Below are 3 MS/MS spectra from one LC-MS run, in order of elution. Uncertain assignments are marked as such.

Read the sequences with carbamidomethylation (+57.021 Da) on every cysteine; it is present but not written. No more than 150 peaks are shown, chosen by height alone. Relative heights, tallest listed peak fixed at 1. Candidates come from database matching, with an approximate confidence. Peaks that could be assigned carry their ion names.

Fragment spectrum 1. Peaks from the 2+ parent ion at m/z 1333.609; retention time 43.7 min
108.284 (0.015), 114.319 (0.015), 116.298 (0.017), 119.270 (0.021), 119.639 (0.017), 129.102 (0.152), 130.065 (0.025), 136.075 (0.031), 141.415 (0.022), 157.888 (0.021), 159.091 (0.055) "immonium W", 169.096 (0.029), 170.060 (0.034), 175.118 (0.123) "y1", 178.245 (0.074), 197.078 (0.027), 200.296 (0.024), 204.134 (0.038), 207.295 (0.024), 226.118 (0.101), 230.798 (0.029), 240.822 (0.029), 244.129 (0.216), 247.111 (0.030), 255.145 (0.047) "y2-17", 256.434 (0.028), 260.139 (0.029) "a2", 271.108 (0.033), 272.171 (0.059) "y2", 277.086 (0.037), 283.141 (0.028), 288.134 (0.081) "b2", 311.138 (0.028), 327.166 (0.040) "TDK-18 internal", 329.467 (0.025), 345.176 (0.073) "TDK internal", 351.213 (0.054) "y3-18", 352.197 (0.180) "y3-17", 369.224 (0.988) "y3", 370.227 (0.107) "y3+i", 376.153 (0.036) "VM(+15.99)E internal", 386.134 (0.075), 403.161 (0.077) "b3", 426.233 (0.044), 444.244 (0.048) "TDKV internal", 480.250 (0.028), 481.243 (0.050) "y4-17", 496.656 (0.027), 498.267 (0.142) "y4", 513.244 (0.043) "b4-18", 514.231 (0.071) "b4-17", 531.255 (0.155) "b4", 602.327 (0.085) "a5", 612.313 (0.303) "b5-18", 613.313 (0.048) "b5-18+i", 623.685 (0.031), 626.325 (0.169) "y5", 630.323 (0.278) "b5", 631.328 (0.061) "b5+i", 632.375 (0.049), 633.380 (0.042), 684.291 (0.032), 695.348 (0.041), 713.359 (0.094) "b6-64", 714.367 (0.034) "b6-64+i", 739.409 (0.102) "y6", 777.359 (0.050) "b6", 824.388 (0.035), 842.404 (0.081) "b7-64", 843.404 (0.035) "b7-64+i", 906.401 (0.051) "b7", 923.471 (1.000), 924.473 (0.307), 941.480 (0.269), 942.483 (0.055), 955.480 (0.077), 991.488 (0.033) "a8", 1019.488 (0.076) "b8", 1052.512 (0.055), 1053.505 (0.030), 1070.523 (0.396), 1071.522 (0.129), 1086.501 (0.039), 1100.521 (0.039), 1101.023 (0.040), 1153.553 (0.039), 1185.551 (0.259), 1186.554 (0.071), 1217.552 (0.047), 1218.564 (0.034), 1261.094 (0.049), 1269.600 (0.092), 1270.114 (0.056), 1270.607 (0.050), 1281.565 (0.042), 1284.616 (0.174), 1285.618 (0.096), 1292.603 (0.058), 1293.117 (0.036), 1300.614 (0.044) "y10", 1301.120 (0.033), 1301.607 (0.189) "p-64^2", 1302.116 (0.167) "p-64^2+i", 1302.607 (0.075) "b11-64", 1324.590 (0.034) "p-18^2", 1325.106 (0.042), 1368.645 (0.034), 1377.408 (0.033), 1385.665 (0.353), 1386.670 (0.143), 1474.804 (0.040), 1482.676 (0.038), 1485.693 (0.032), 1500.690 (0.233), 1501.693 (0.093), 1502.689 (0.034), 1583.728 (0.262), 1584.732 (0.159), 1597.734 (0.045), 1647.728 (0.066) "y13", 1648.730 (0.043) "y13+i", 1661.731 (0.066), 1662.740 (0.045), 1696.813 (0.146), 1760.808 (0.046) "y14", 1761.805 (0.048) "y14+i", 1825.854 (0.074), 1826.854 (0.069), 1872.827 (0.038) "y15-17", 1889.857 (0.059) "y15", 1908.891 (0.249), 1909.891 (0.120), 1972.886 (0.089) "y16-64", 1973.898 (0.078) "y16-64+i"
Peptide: WTDKVM(+15.99)ELMDTVDEW(+31.99)IQEPPR
Chance of being right: 85%
Monoisotopic mass: 2665.2040 Da | Backbone bonds with an ion: 14 of 20 | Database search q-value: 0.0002 | Neutral mass: 2665.203 Da

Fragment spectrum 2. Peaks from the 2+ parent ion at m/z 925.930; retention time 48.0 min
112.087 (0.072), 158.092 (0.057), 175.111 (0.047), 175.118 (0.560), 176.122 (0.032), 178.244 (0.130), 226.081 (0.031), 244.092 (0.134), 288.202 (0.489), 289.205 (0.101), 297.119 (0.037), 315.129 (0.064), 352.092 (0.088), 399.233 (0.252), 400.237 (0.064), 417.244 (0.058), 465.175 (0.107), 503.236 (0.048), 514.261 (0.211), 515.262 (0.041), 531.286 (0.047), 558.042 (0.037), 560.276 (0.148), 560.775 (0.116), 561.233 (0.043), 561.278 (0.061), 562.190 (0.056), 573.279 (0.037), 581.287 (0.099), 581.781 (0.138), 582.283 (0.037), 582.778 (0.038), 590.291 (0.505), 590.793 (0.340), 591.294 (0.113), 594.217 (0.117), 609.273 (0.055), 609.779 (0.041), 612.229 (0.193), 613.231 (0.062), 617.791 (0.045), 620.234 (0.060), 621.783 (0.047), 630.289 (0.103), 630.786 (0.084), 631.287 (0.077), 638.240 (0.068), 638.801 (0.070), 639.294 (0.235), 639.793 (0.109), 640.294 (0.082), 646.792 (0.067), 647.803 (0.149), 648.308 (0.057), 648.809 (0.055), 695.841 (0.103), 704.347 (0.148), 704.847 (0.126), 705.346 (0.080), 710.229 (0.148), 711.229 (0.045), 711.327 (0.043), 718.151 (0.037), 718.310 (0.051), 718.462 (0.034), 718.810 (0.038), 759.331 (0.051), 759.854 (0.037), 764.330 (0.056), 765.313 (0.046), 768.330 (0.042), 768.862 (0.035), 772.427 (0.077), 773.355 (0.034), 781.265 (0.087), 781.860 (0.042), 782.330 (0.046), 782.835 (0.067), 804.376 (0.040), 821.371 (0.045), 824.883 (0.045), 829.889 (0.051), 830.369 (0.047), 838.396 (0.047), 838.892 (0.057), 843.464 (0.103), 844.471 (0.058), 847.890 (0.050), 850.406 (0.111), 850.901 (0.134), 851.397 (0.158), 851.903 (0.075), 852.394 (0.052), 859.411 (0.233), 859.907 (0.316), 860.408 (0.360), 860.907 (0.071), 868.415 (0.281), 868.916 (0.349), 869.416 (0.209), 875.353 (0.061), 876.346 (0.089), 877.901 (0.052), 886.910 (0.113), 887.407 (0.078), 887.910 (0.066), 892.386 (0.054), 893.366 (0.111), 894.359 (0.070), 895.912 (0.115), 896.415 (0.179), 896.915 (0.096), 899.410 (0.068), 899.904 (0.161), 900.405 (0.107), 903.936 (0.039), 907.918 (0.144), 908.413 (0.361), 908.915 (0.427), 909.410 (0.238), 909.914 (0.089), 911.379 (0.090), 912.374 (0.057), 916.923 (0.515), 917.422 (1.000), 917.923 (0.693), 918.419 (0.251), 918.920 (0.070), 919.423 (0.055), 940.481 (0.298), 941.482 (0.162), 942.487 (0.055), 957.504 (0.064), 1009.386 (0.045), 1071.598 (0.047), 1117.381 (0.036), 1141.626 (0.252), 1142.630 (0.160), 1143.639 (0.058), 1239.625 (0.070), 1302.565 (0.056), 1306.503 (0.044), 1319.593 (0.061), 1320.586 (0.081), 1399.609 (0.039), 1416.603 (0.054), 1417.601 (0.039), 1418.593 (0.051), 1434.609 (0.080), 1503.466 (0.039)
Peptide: unknown
Neutral mass: 1849.845 Da

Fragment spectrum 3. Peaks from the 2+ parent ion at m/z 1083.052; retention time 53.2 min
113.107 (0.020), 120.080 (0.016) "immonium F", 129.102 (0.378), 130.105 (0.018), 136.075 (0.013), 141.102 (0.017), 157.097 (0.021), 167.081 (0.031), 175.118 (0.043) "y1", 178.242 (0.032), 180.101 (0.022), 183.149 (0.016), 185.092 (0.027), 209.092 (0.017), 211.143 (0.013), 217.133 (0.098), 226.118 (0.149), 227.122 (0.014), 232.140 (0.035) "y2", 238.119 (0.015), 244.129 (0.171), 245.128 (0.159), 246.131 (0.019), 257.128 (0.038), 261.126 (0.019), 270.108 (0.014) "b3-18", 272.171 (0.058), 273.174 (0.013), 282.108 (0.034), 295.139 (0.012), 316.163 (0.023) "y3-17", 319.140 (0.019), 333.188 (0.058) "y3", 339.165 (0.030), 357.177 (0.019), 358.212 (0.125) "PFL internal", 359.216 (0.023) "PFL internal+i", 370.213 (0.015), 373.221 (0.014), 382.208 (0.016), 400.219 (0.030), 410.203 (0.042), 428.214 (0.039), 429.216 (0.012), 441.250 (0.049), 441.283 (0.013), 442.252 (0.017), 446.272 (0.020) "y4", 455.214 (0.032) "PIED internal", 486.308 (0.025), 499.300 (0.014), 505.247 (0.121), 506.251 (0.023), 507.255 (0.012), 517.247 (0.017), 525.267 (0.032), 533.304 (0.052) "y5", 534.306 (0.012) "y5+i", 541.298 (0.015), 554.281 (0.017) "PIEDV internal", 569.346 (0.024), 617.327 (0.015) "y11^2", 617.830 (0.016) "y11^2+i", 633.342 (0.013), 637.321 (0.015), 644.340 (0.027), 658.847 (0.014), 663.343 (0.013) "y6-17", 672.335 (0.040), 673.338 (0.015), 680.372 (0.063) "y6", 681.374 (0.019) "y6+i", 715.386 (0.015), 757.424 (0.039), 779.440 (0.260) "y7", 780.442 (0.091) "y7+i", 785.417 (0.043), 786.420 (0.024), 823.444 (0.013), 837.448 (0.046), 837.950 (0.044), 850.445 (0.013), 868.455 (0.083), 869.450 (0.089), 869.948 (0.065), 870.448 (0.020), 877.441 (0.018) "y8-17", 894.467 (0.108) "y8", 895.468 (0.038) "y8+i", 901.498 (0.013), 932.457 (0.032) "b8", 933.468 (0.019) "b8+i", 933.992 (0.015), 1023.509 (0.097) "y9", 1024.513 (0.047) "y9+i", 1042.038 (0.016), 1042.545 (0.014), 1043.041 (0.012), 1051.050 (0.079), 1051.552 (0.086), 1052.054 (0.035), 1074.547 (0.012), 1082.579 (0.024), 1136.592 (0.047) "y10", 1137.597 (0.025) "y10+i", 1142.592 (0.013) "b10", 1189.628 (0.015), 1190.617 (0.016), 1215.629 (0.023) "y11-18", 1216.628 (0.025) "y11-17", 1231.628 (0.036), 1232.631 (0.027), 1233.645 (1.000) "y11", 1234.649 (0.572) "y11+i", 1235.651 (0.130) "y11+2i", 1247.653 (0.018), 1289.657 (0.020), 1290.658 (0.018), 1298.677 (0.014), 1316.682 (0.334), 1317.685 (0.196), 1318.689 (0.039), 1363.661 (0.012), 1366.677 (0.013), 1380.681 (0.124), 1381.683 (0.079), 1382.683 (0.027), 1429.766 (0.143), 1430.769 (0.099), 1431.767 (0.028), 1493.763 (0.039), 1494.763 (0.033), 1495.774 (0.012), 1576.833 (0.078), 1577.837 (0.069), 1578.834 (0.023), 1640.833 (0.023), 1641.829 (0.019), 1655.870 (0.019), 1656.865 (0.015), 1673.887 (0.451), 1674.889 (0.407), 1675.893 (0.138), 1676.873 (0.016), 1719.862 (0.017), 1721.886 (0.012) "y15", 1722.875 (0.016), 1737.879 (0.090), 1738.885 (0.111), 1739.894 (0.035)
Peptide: ATDK(+27.99)PFLMPIEDVFSITGR
Chance of being right: 80%
Neutral mass: 2164.089 Da

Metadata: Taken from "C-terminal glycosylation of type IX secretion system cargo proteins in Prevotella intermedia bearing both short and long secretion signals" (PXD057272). Taxonomy: Prevotella intermedia ATCC 25611 = DSM 20706. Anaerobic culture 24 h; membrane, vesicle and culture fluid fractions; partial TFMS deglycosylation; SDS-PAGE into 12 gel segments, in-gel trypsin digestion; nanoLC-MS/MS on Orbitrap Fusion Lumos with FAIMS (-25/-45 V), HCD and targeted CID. Experimental condition: strain: ATCC 25611; medium: brain-heart infusion and tryptic soy broth with hemin, vitamin K and cysteine; time: 24 h growth. Protease used: trypsin. The measurements were made on Orbitrap Fusion Lumos.